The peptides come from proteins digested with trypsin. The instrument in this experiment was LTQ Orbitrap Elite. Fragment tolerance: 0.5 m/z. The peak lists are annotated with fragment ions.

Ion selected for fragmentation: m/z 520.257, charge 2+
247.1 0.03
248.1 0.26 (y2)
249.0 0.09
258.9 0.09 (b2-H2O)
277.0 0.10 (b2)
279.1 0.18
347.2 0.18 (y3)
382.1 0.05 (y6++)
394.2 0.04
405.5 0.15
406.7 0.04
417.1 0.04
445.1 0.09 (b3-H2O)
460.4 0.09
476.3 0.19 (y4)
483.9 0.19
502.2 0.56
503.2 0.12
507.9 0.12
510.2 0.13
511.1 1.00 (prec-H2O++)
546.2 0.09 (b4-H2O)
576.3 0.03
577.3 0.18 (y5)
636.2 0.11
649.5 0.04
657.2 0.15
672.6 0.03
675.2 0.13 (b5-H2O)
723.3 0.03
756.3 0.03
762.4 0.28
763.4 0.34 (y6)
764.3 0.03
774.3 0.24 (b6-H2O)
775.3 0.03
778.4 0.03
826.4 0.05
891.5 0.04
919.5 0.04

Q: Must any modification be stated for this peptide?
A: The answer is yes: oxidation on M2 and a SILAC label on K8.

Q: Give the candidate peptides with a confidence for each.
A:
* EM(+15.99)WTEVPK(+4.03) 0.99